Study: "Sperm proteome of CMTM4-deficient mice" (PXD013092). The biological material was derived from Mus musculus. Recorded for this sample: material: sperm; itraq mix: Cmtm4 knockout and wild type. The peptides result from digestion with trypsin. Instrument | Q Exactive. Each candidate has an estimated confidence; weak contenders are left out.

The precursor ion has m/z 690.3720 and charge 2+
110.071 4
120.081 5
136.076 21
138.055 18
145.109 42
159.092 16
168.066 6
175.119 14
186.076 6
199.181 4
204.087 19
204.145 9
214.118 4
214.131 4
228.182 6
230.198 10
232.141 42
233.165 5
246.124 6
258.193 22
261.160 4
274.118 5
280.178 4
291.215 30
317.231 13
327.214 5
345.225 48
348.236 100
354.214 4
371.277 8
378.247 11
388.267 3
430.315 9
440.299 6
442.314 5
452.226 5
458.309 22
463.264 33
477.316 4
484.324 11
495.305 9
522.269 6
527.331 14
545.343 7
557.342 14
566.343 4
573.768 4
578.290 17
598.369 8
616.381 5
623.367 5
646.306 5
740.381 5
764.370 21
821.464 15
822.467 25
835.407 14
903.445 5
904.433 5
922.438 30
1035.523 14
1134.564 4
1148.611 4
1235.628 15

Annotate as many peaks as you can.
y1 +K(itraq4) = 291.215, y2 +G = 348.236, y3 +D = 463.264, y4 +D = 578.290, y5 +W = 764.370, y6 +A = 835.407, y7 +S = 922.438, y8 +I = 1035.523, y9 +I = 1148.611, b1 +(itraq4)-S = 232.141, b2 +I = 345.225, b3 +I = 458.309, b4 +S = 545.343, b5 +A = 616.381, y7-H2O = 904.433, b2-H2O = 327.214, b3-H2O = 440.299, b4-H2O = 527.331, b5-H2O = 598.369, a1 = 204.145, a2 = 317.231, a3 = 430.315, immonium W = 159.092, tag ion = 145.109

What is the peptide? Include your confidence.
(itraq4)-SIISAWDDGK(itraq4)
P(correct): 0.99
Competing matches: none